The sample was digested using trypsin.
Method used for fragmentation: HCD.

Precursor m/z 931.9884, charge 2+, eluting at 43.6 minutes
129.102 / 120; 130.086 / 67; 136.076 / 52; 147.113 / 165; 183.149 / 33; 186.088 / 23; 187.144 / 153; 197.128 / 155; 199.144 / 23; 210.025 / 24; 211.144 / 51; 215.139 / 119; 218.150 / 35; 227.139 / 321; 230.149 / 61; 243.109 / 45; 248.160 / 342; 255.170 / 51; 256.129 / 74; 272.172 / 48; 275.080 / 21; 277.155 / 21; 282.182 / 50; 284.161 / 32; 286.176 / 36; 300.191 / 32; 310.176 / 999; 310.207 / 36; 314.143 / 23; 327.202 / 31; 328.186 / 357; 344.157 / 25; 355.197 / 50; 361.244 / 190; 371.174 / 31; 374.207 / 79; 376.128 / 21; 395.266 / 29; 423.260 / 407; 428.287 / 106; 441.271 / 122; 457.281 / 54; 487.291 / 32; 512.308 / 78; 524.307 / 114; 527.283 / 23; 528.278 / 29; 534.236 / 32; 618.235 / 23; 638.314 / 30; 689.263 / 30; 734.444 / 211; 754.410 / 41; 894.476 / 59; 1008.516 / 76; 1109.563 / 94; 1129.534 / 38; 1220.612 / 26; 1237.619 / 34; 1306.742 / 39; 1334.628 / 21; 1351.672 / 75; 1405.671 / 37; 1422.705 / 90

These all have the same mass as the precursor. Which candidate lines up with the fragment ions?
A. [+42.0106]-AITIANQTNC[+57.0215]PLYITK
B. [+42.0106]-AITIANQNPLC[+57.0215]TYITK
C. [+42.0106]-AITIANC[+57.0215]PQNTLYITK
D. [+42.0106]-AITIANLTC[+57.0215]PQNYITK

A = [+42.0106]-AITIANQTNC[+57.0215]PLYITK.

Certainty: very strong, 99%
Marked peaks: 129.102 = y1-H2O, 130.086 = y1-NH3, 136.076 = imm. Y, 147.113 = y1, 183.149 = int(PL-CO), 186.088 = int(AN), 187.144 = int(IT-CO), 197.128 = int(IT-H2O), 199.144 = a2, 211.144 = int(PL), 215.139 = int(IT), 227.139 = b2, 230.149 = y2-H2O, 243.109 = int(NQ), 248.160 = y2, 275.080 = int(NC[+57.0215]), 277.155 = int(LY), 286.176 = int(TIA), 300.191 = a3, 310.176 = b3-H2O, 328.186 = b3, 344.157 = int(NQT), 361.244 = y3, 371.174 = int(C[+57.0215]PL), 374.207 = int(PLY), 376.128 = int(TNC[+57.0215]), 423.260 = b4-H2O, 441.271 = b4, 487.291 = int(PLYI), 512.308 = b5, 524.307 = y4, 534.236 = int(C[+57.0215]PLY), 734.444 = y6, 754.410 = b7, 894.476 = y7, 1008.516 = y8, 1109.563 = y9, 1129.534 = b10, 1237.619 = y10, 1351.672 = y11, 1405.671 = y12-NH3, 1422.705 = y12